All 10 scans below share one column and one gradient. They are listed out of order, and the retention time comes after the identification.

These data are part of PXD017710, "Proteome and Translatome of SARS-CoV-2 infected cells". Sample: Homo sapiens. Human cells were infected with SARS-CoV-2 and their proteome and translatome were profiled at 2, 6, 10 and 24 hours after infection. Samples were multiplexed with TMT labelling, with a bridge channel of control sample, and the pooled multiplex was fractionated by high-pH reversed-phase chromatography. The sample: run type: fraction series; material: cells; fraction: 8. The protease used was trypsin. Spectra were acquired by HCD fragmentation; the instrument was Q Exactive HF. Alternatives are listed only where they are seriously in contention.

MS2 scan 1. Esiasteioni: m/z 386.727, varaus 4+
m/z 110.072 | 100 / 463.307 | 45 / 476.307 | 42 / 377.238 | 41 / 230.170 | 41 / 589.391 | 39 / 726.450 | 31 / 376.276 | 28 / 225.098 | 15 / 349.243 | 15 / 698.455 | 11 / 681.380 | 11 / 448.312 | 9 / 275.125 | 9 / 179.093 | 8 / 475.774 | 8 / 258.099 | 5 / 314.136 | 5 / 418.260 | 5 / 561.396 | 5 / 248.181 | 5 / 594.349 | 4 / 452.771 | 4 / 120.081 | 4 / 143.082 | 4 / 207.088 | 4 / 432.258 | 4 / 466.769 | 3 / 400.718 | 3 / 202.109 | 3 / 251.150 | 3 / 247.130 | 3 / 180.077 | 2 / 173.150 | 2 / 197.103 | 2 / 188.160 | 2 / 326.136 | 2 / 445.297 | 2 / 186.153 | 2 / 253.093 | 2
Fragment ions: 376.28 -> y1 +K(+229.16) | 463.31 -> y2 +S | 594.35 -> y3 +M | 681.38 -> y4 +S | 377.24 -> b1 +(+229.16)-F | 476.31 -> b2 +V | 589.39 -> b3 +I | 726.45 -> b4 +H | 432.26 -> b5^2+ +H | 475.77 -> b6^2+ +S | 445.30 -> y2-H2O | 400.72 -> y5-H2O^2+ | 466.77 -> b6-H2O^2+ | 349.24 -> a1 | 448.31 -> a2 | 561.40 -> a3 | 698.46 -> a4 | 197.10 -> HS-CO internal | 207.09 -> HS-H2O internal | 225.10 -> HS internal | 247.13 -> HH-CO internal | 251.15 -> IH internal | 275.13 -> HH internal | 110.07 -> immonium H | 120.08 -> immonium F | 230.17 -> whole tag
Best candidate: (+229.16)-FVIHHSMSK(+229.16), near certain, 99%
Elution time: 34.9 minutes

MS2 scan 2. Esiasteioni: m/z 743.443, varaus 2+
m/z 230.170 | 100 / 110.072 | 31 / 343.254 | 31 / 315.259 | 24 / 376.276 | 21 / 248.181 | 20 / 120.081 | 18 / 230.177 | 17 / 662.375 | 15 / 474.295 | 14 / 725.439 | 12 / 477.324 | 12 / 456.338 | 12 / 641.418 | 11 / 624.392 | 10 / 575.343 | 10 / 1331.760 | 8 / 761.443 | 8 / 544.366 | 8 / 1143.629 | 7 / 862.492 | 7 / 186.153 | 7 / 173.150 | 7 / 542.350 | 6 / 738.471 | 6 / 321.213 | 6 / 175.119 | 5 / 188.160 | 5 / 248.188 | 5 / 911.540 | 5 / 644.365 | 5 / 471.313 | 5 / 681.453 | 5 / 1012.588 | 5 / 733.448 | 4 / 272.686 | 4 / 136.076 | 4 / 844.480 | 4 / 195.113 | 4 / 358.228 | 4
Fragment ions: 376.28 -> y1 +K(+229.16) | 477.32 -> y2 +T | 624.39 -> y3 +F | 725.44 -> y4 +T | 911.54 -> y6 +SV | 1012.59 -> y7 +T | 1143.63 -> y8 +M | 343.25 -> b1 +(+229.16)-I | 474.30 -> b2 +M | 575.34 -> b3 +T | 662.38 -> b4 +S | 761.44 -> b5 +V | 862.49 -> b6 +T | 644.37 -> b4-H2O | 844.48 -> b6-H2O | 315.26 -> a1 | 733.45 -> a5 | 120.08 -> immonium F | 230.17 -> whole tag
Best candidate: (+229.16)-IMTSVTFTK(+229.16), near certain, 99%
Elution time: 87.9 minutes

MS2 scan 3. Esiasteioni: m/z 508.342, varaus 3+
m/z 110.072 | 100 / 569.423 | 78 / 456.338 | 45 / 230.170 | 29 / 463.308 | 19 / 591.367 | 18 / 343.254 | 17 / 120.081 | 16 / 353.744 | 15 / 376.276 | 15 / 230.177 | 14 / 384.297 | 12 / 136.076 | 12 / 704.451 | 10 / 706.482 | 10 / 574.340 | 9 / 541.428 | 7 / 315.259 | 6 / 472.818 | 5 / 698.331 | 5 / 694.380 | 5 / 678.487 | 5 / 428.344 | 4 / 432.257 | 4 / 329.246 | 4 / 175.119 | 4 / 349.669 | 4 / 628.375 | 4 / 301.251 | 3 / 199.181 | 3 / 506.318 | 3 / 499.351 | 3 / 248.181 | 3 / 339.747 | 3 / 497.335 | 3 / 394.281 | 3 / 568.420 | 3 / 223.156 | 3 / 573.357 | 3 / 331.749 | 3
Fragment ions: 376.28 -> y1 +K(+229.16) | 463.31 -> y2 +S | 591.37 -> y3 +Q | 704.45 -> y4 +I | 343.25 -> b1 +(+229.16)-L | 456.34 -> b2 +L | 569.42 -> b3 +L | 706.48 -> b4 +H | 353.74 -> b4^2+ | 573.36 -> y3-H2O | 574.34 -> y3-NH3 | 315.26 -> a1 | 428.34 -> a2 | 541.43 -> a3 | 678.49 -> a4 | 110.07 -> immonium H | 230.17 -> whole tag
Best candidate: (+229.16)-LLLHLIQSK(+229.16), near certain, 99%
Elution time: 103.7 minutes

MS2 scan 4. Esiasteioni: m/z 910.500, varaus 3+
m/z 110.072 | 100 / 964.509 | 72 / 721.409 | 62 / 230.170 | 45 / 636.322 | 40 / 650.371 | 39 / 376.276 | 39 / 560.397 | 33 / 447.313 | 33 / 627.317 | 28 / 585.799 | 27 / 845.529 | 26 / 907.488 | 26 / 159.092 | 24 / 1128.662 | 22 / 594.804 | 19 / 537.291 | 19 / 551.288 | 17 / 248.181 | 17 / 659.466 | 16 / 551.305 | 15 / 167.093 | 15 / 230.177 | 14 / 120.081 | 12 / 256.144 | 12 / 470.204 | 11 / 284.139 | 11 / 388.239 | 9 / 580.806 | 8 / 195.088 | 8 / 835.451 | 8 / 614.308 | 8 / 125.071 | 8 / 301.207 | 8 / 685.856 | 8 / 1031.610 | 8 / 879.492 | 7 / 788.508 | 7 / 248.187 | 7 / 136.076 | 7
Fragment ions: 376.28 -> y1 +K(+229.16) | 447.31 -> y2 +A | 560.40 -> y3 +L | 659.47 -> y4 +V | 788.51 -> y5 +E | 845.53 -> y6 +G | 1031.61 -> y7 +W | 1128.66 -> y8 +P | 301.21 -> b1 +(+229.16)-A | 388.24 -> b2 +S | 551.31 -> b3 +Y | 650.37 -> b4 +V | 721.41 -> b5 +A | 907.49 -> b6 +W | 964.51 -> b7 +G | 551.29 -> b8^2+ +H | 594.80 -> b9^2+ +S | 585.80 -> b9-H2O^2+ | 636.32 -> b10-H2O^2+ | 685.86 -> b11-H2O^2+ | 879.49 -> a6 | 167.09 -> GH-CO internal | 195.09 -> GH internal | 256.14 -> PW-CO internal | 284.14 -> PW internal | 470.20 -> PWGE internal | 110.07 -> immonium H | 136.08 -> immonium Y | 159.09 -> immonium W | 230.17 -> whole tag
Best candidate: (+229.16)-ASYVAWGHSTVVNPWGEVLAK(+229.16), near certain, 99%
Elution time: 117.4 minutes

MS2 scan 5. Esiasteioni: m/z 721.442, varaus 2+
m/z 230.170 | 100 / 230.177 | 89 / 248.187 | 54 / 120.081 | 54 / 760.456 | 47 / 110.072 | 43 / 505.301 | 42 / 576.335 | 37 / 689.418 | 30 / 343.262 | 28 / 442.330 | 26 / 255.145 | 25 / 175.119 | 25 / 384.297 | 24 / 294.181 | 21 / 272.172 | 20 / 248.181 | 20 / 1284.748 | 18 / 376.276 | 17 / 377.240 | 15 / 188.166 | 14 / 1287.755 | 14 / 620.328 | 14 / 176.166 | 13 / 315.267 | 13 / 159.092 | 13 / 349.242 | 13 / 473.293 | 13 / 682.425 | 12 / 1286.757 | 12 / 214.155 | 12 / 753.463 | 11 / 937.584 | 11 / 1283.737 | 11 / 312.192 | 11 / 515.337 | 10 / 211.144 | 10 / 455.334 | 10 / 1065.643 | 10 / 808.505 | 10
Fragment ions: 175.12 -> y1 +R | 272.17 -> y2 +P | 682.43 -> y6 | 753.46 -> y7 +A | 937.58 -> y9 +AI | 1065.64 -> y10 +Q | 377.24 -> b1 +(+229.16)-F | 505.30 -> b2 +Q | 576.34 -> b3 +A | 689.42 -> b4 +I | 760.46 -> b5 +A | 255.15 -> y2-NH3 | 349.24 -> a1 | 294.18 -> PLT-H2O internal | 312.19 -> PLT internal | 120.08 -> immonium F | 230.17 -> whole tag
Best candidate: (+229.16)-FQAIAPLTVPR, near certain, 99%
Elution time: 97.2 minutes

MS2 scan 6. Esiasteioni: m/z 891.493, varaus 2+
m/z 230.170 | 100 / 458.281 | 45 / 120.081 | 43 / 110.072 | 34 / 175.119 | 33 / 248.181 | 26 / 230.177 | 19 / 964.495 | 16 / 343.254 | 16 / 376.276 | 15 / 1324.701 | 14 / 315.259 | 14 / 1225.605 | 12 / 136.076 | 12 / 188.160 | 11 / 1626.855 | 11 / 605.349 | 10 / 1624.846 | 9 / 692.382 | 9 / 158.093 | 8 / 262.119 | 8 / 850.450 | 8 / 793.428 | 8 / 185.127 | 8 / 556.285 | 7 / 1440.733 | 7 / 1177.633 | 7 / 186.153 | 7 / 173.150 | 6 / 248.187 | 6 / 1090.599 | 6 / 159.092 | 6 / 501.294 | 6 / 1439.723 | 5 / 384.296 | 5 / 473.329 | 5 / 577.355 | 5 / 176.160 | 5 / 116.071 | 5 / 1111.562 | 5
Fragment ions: 175.12 -> y1 +R | 1090.60 -> y10 | 1177.63 -> y11 +S | 1324.70 -> y12 +F | 1439.72 -> y13 +D | 343.25 -> b1 +(+229.16)-L | 458.28 -> b2 +D | 605.35 -> b3 +F | 692.38 -> b4 +S | 793.43 -> b5 +T | 850.45 -> b6 +G | 964.50 -> b7 +N | 1111.56 -> b8 +F | 1225.61 -> b9 +N | 158.09 -> y1-NH3 | 315.26 -> a1 | 577.36 -> a3 | 185.13 -> LA internal | 262.12 -> NF internal | 120.08 -> immonium F | 230.17 -> whole tag | 1440.73 -> y13 13C
Best candidate: (+229.16)-LDFSTGNFNVLAVR, near certain, 99%
Elution time: 123.4 minutes

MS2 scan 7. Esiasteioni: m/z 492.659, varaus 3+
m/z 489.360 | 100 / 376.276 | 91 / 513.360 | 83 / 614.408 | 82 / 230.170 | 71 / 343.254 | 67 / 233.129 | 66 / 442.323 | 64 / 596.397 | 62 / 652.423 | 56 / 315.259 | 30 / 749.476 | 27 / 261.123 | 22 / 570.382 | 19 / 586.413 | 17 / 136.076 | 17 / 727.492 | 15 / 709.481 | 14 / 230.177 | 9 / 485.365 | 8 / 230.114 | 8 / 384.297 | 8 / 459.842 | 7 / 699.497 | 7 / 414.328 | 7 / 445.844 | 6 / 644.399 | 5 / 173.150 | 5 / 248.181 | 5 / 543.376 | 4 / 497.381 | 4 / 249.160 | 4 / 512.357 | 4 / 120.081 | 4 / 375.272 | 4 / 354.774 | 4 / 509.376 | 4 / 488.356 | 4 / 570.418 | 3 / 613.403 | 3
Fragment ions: 376.28 -> y1 +K(+229.16) | 489.36 -> y2 +I | 652.42 -> y3 +Y | 749.48 -> y4 +P | 343.25 -> b1 +(+229.16)-I | 442.32 -> b2 +V | 513.36 -> b3 +A | 614.41 -> b4 +T | 727.49 -> b5 +L | 596.40 -> b4-H2O | 709.48 -> b5-H2O | 315.26 -> a1 | 414.33 -> a2 | 485.37 -> a3 | 586.41 -> a4 | 699.50 -> a5 | 233.13 -> PY-CO internal | 261.12 -> PY internal | 136.08 -> immonium Y | 230.17 -> whole tag
Best candidate: (+229.16)-IVATLPYIK(+229.16), near certain, 99%
Elution time: 107.4 minutes

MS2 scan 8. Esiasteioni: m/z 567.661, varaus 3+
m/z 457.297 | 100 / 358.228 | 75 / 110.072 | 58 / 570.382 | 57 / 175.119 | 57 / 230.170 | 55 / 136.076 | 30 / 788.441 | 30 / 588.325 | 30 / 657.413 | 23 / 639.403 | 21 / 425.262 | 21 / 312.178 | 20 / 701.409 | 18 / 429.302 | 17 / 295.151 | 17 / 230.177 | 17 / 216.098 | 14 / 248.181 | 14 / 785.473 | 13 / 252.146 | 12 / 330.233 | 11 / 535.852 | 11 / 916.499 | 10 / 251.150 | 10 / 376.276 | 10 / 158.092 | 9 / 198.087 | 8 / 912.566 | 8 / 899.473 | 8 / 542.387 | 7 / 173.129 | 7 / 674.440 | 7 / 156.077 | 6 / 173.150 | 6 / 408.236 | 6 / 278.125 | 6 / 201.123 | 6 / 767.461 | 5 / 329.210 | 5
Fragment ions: 175.12 -> y1 +R | 312.18 -> y2 +H | 425.26 -> y3 +L | 588.33 -> y4 +Y | 701.41 -> y5 +L | 788.44 -> y6 +S | 916.50 -> y7 +Q | 358.23 -> b1 +(+229.16)-Q | 457.30 -> b2 +V | 570.38 -> b3 +L | 657.41 -> b4 +S | 785.47 -> b5 +Q | 158.09 -> y1-NH3 | 295.15 -> y2-NH3 | 408.24 -> y3-NH3 | 899.47 -> y7-NH3 | 639.40 -> b4-H2O | 767.46 -> b5-H2O | 330.23 -> a1 | 429.30 -> a2 | 542.39 -> a3 | 173.13 -> LS-CO internal | 198.09 -> SQ-H2O internal | 201.12 -> LS internal | 216.10 -> SQ internal | 251.15 -> LH internal | 110.07 -> immonium H | 136.08 -> immonium Y | 230.17 -> whole tag
Best candidate: (+229.16)-QVLSQQSLYLHR, near certain, 99%
Elution time: 53.0 minutes

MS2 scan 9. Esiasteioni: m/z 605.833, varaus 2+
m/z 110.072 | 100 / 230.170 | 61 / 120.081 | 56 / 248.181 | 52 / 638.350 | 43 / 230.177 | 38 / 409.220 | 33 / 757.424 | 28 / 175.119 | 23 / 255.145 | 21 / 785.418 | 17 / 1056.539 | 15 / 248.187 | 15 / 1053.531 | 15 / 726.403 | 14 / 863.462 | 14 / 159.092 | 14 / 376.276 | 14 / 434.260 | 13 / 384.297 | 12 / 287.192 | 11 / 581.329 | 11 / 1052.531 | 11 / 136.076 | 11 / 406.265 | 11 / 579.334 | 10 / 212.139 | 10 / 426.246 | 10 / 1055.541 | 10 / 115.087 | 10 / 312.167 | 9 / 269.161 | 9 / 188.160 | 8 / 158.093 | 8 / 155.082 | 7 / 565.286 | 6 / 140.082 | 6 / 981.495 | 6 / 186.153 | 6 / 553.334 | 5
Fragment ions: 175.12 -> y1 +R | 426.25 -> y4 +PGP | 287.19 -> b1 +(+229.16)-G | 434.26 -> b2 +F | 581.33 -> b3 +F | 638.35 -> b4 +G | 785.42 -> b5 +F | 158.09 -> y1-NH3 | 255.15 -> y2-NH3 | 312.17 -> y3-NH3 | 409.22 -> y4-NH3 | 406.27 -> a2 | 553.33 -> a3 | 757.42 -> a5 | 120.08 -> immonium F | 230.17 -> whole tag
Best candidate: (+229.16)-GFFGFPGPR, near certain, 99%
Elution time: 93.1 minutes

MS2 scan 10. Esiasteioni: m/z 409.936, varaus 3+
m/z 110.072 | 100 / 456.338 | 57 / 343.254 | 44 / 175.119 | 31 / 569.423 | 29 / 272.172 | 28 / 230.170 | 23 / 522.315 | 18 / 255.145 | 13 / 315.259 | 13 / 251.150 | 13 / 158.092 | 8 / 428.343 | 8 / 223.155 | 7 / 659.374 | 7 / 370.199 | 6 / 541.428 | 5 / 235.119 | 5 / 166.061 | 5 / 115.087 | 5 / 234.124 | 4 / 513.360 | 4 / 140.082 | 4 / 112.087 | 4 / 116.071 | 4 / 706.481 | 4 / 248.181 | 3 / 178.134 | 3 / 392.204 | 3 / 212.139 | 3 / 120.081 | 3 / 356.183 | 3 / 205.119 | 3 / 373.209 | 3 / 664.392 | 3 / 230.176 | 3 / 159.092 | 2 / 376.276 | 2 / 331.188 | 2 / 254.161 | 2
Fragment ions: 175.12 -> y1 +R | 272.17 -> y2 +P | 205.12 -> y3^2+ +H | 522.32 -> y4 +L | 659.37 -> y5 +H | 343.25 -> b1 +(+229.16)-L | 456.34 -> b2 +L | 569.42 -> b3 +I | 706.48 -> b4 +H | 158.09 -> y1-NH3 | 254.16 -> y2-H2O | 255.15 -> y2-NH3 | 392.20 -> y3-NH3 | 315.26 -> a1 | 428.34 -> a2 | 541.43 -> a3 | 223.16 -> IH-CO internal | 235.12 -> HP internal | 251.15 -> IH internal | 110.07 -> immonium H | 112.09 -> immonium R-NH3 | 230.17 -> whole tag
Best candidate: (+229.16)-LLIHLHPR, near certain, 99%
Elution time: 42.7 minutes